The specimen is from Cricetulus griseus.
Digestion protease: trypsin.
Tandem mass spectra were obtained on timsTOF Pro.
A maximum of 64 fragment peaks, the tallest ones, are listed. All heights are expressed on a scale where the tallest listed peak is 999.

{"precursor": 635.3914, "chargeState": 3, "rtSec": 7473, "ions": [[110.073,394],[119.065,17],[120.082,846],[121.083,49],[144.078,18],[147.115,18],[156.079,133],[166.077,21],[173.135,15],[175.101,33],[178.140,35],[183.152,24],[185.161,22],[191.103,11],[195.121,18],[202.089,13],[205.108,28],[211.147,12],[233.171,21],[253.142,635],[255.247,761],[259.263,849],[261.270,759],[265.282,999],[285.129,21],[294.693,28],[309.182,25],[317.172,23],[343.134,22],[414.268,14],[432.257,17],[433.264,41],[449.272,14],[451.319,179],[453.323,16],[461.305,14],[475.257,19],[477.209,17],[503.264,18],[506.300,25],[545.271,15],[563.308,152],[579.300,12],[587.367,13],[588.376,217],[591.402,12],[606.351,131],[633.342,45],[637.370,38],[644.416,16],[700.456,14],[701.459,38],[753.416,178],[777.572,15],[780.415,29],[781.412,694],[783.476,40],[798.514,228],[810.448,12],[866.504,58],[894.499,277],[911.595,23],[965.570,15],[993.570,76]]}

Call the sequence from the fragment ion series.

The neutral mass is 1903.152 Da for the 3+ precursor at m/z 635.3914.

The y-ion series, read from the C-terminus, with a start of 19.018 (water plus a proton):
y1 451.319: +432.301 = K(+304.21)
y2 588.376: +137.057 = H
y3 701.459: +113.083 = L/I
y4 798.514: +97.055 = P
y5 911.595: +113.081 = L/I
Remaining mass between the last y ion and MH+: 992.56 = a gap of unknown composition

b ions, from the N-terminus, starting at a proton (1.007):
b2 449.272: +448.265 = perhaps G + S, after taking off the terminal +304.21 (order unknown)
b(n) 563.308: +114.036 = tentatively N, or G + G
b(n) 781.412: +218.104 = perhaps A + F (order unknown)
b(n) 894.499: +113.087 = L/I
b(n) 993.570: +99.071 = V

From these steps alone: <448.265><114.036><218.104>LVLPLHK[TMTpro]. L is written for L/I.

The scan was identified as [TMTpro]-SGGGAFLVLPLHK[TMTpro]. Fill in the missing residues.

[TMTpro]-SG accounts for the 448.265 gap (calc. 448.261).
GG accounts for the 114.036 gap (calc. 114.043).
AF accounts for the 218.104 gap (calc. 218.106).
Its calculated mass is 1903.154 Da, and the precursor gives 1903.152.

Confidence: 99%
Peak identities: imm. H at 110.073, imm. F at 120.082, y2^2 at 294.693, b2 at 449.272, y1 at 451.319, b4 at 563.308, y2 at 588.376, y3 at 701.459, a6 at 753.416, b6 at 781.412, y4 at 798.514, a7 at 866.504, b7 at 894.499, y5 at 911.595, a8 at 965.570, b8 at 993.570